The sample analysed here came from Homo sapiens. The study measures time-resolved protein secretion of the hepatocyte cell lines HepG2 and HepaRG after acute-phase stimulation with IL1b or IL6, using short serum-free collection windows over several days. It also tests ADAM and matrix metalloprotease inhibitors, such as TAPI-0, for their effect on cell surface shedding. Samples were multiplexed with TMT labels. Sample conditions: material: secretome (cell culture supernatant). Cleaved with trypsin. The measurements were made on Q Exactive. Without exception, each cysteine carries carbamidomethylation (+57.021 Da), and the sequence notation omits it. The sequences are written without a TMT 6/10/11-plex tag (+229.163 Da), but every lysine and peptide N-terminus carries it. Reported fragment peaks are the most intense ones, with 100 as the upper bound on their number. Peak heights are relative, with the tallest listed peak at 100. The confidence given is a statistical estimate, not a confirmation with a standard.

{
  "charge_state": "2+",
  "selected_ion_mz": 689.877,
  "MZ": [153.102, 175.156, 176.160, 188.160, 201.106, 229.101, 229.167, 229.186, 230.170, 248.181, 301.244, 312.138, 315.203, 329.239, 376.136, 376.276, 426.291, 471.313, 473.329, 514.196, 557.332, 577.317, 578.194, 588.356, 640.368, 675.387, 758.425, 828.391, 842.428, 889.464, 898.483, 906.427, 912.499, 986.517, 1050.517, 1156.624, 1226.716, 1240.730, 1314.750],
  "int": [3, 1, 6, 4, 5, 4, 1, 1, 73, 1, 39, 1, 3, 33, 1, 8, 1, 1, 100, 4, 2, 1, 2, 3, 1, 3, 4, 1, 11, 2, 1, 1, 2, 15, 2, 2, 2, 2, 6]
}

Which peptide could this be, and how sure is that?
VPMM[Oxidation]SDPK
Estimated probability: 95%

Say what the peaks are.
y1 376.276, y2 473.329, y3 588.356, y4 675.387, y7 1050.517, b1 329.239, b2 426.291, b3 557.332, b6 906.427, y5-CH4SO 758.425, y6-CH4SO 889.464, y7-CH4SO 986.517, b4-CH4SO 640.368, b6-CH4SO 842.428, a1 301.244, int. PM-CO 201.106, int. PM 229.101, int. PMM[Oxidation] 376.136, int. PMM[Oxidation]SD 578.194, whole tag 230.170

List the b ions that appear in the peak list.
b1, b2, b3 and b6.

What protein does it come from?
Pigment epithelium-derived factor (SERPINF1, P36955), residues 241 to 248.